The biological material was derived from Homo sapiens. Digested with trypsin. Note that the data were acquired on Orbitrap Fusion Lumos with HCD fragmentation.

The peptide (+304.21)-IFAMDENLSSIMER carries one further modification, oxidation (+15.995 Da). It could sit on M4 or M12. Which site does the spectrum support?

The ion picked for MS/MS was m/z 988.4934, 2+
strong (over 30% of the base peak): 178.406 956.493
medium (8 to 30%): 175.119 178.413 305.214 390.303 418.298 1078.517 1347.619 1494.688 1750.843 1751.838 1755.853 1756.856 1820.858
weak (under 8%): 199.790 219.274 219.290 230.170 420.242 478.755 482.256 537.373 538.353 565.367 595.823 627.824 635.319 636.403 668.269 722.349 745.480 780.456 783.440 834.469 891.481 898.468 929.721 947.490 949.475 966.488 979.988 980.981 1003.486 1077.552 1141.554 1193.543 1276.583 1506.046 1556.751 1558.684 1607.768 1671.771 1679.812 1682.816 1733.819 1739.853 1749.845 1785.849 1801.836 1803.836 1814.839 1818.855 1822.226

It sits on M4: (+304.21)-IFAM(+15.99)DENLSSIMER. Placement on M4 fits y8 at 949.475, y9 at 1078.517 and y10 at 1193.543; placement on M12 does not.

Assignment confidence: secure, 99%
Annotation: 175.119 = y1, 305.214 = intact tag, 390.303 = a1, 418.298 = b1, 537.373 = a2, 565.367 = b2, 635.319 = y5, 636.403 = b3, 722.349 = y6, 783.440 = b4, 834.469 = b5-64, 898.468 = b5, 949.475 = y8, 956.493 = prec-64(2+), 1077.552 = b7-64, 1078.517 = y9, 1141.554 = b7, 1193.543 = y10, 1276.583 = y11-64, 1347.619 = y12-64, 1494.688 = y13-64, 1558.684 = y13